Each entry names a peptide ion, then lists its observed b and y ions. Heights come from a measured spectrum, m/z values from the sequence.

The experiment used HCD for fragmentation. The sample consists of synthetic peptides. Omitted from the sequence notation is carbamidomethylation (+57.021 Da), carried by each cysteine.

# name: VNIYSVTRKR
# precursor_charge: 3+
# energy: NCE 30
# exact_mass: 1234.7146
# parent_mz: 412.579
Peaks
175.119 | 15 "y1+"
214.119 | 23 "b2+"
303.214 | 2 "y2+"
327.203 | 1 "b3+"
330.219 | 3 "y5++"
373.735 | 32 "y6++"
455.267 | 61 "y7++"
511.809 | 78 "y8++"
568.830 | 100 "y9++"
746.463 | 3 "y6+"
909.526 | 3 "y7+"
//

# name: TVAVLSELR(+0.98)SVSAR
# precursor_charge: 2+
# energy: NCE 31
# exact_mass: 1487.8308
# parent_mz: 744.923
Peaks
175.119 | 11 "y1+"
201.123 | 67 "b2+"
246.156 | 7 "y2+"
272.160 | 100 "b3+"
333.188 | 54 "y3+"
371.229 | 39 "b4+"
432.257 | 21 "y4+"
484.313 | 7 "b5+"
519.289 | 47 "y5+"
676.374 | 21 "y6+"
700.388 | 6 "b7+"
789.458 | 25 "y7+"
918.500 | 18 "y8+"
1005.532 | 84 "y9+"
1118.616 | 63 "y10+"
1217.685 | 16 "y11+"
1288.722 | 21 "y12+"
//

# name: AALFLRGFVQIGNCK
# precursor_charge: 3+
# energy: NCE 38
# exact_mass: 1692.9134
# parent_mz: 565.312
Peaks
143.081 | 39 "b2+"
147.113 | 29 "y1+"
256.166 | 22 "b3+"
307.143 | 74 "y2+"
421.186 | 17 "y3+"
478.208 | 100 "y4+"
589.809 | 4 "y10++"
591.292 | 55 "y5+"
646.351 | 22 "y11++"
672.419 | 6 "b6+"
719.350 | 14 "y6+"
719.885 | 42 "y12++"
729.441 | 7 "b7+"
776.427 | 19 "y13++"
811.945 | 5 "y14++"
818.419 | 6 "y7+"
876.509 | 24 "b8+"
975.577 | 13 "b9+"
1022.509 | 4 "y9+"
1103.636 | 12 "b10+"
//

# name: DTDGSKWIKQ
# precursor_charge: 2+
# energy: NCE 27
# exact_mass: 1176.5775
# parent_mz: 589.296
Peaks
147.076 | 100 "y1+"
217.082 | 37 "b2+"
275.171 | 56 "y2+"
332.109 | 7 "b3+"
388.255 | 11 "y3+"
389.130 | 6 "b4+"
423.745 | 26 "y7++"
476.162 | 12 "b5+"
481.259 | 32 "y8++"
531.783 | 35 "y9++"
574.335 | 10 "y4+"
604.257 | 9 "b6+"
702.430 | 7 "y5+"
789.462 | 4 "y6+"
790.337 | 33 "b7+"
846.483 | 17 "y7+"
903.421 | 90 "b8+"
961.510 | 22 "y8+"
1031.516 | 30 "b9+"
//

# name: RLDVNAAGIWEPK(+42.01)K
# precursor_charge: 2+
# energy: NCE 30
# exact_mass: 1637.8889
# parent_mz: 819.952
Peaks
147.113 | 8 "y1+"
317.218 | 8 "y2+"
385.219 | 11 "b3+"
399.217 | 1 "b8++"
414.271 | 100 "y3+"
543.314 | 5 "y4+"
548.799 | 5 "b10++"
669.368 | 3 "b6+"
729.393 | 6 "y5+"
740.405 | 7 "b7+"
797.426 | 10 "b8+"
899.499 | 3 "y7+"
910.510 | 26 "b9+"
1096.590 | 22 "b10+"
1225.632 | 93 "b11+"
1254.684 | 4 "y11+"
1492.791 | 6 "b13+"
//

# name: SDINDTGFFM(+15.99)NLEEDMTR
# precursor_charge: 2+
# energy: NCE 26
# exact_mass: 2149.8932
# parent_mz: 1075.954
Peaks
175.119 | 31 "y1+"
316.150 | 12 "b3+"
407.207 | 18 "y3+"
522.234 | 37 "y4+"
545.220 | 38 "b5+"
646.268 | 36 "b6+"
651.277 | 41 "y5+"
780.319 | 68 "y6+"
850.358 | 28 "b8+"
861.361 | 10 "y14++"
893.403 | 34 "y7+"
918.382 | 36 "y15++"
974.924 | 18 "y16++"
1007.446 | 52 "y8+"
1154.482 | 59 "y9+"
1301.550 | 100 "y10+"
1448.618 | 13 "y11+"
1505.640 | 64 "y12+"
1606.688 | 12 "y13+"
//

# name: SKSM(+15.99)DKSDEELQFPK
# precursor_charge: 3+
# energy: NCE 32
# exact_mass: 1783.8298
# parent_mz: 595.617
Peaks
147.113 | 17 "y1+"
216.134 | 47 "b2+"
244.166 | 100 "y2+"
303.166 | 4 "b3+"
316.692 | 1 "y5++"
390.681 | 4 "b7++"
391.234 | 35 "y3+"
448.195 | 16 "b8++"
450.202 | 3 "b4+"
512.716 | 3 "b9++"
519.293 | 14 "y4+"
565.229 | 10 "b5+"
577.237 | 10 "b10++"
610.812 | 9 "y10++"
632.377 | 21 "y5+"
633.780 | 11 "b11++"
668.325 | 8 "y11++"
693.324 | 7 "b6+"
697.809 | 12 "b12++"
741.843 | 9 "y12++"
761.419 | 18 "y6+"
780.356 | 1 "b7+"
785.359 | 74 "y13++"
890.462 | 16 "y7+"
895.383 | 3 "b8+"
1005.489 | 10 "y8+"
1092.521 | 16 "y9+"
1153.468 | 2 "b10+"
1220.616 | 2 "y10+"
1266.552 | 2 "b11+"
1335.643 | 3 "y11+"
//

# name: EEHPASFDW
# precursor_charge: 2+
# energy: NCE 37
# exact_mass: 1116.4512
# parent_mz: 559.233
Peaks
205.097 | 82 "y1+"
259.092 | 3 "b2+"
320.124 | 31 "y2+"
396.151 | 100 "b3+"
493.204 | 7 "b4+"
564.241 | 15 "b5+"
651.273 | 14 "b6+"
798.342 | 2 "b7+"
913.369 | 15 "b8+"
//

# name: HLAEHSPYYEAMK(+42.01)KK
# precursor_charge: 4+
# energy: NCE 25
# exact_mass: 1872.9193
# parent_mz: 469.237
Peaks
147.113 | 6 "y1+"
251.150 | 11 "b2+"
275.208 | 4 "y2+"
288.681 | 6 "y4++"
294.648 | 49 "b5++"
322.187 | 1 "b3+"
324.199 | 35 "y5++"
338.164 | 67 "b6++"
386.690 | 2 "b7++"
388.720 | 1 "y6++"
400.542 | 24 "y9+++"
429.553 | 11 "y10+++"
445.313 | 13 "y3+"
451.230 | 22 "b4+"
468.222 | 32 "b8++"
470.252 | 6 "y7++"
475.239 | 6 "y11+++"
541.933 | 12 "y13+++"
549.754 | 20 "b9++"
551.784 | 11 "y8++"
576.354 | 19 "y4+"
576.612 | 4 "b14+++"
579.627 | 12 "y14+++"
588.289 | 10 "b5+"
600.310 | 100 "y9++"
614.275 | 27 "b10++"
643.826 | 39 "y10++"
647.391 | 20 "y5+"
649.794 | 11 "b11++"
675.321 | 7 "b6+"
776.433 | 8 "y6+"
939.497 | 7 "y7+"
1102.560 | 1 "y8+"
//

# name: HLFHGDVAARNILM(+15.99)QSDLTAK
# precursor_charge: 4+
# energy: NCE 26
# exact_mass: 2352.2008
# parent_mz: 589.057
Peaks
147.113 | 67 "y1+"
268.142 | 33 "b4++"
354.167 | 100 "b6++"
403.701 | 67 "b7++"
444.570 | 33 "b12+++"
531.277 | 33 "b14+++"
641.316 | 33 "b17+++"
666.352 | 67 "b12++"
722.894 | 33 "b13++"
738.896 | 33 "y13++"
739.388 | 67 "y20+++"
774.414 | 67 "y14++"
//

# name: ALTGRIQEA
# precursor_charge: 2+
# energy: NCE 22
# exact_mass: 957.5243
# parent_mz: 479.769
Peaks
185.128 | 36 "b2+"
219.098 | 7 "y2+"
286.176 | 7 "b3+"
347.156 | 2 "y3+"
370.724 | 2 "b7++"
387.709 | 19 "y7++"
435.246 | 19 "b8++"
444.251 | 7 "y8++"
499.299 | 3 "b5+"
612.383 | 5 "b6+"
616.341 | 1 "y5+"
673.363 | 17 "y6+"
740.441 | 20 "b7+"
774.410 | 100 "y7+"
869.484 | 3 "b8+"
887.495 | 1 "y8+"
//

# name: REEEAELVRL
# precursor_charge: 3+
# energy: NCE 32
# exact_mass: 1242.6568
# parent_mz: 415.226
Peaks
132.102 | 16 "y1+"
250.681 | 2 "y4++"
286.151 | 19 "b2+"
288.203 | 19 "y2+"
387.271 | 82 "y3+"
415.194 | 79 "b3+"
500.355 | 83 "y4+"
544.236 | 100 "b4+"
615.273 | 44 "b5+"
629.398 | 41 "y5+"
700.435 | 8 "y6+"
744.316 | 29 "b6+"
//

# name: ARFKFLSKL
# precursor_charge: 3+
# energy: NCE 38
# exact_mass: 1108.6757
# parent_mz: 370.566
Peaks
132.102 | 21 "y1+"
228.146 | 100 "b2+"
260.197 | 44 "y2+"
325.692 | 21 "b5++"
347.229 | 62 "y3+"
368.242 | 29 "y6++"
375.214 | 21 "b3+"
382.234 | 2 "b6++"
460.313 | 10 "y4+"
503.309 | 75 "b4+"
607.381 | 2 "y5+"
650.377 | 12 "b5+"
735.476 | 17 "y6+"
763.461 | 2 "b6+"
//

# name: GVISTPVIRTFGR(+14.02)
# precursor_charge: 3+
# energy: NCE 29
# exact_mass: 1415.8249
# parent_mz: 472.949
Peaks
157.097 | 7 "b2+"
189.135 | 1 "y1+"
270.181 | 2 "b3+"
431.767 | 1 "y7++"
480.293 | 24 "y8++"
530.817 | 18 "y9++"
574.333 | 100 "y10++"
630.875 | 88 "y11++"
//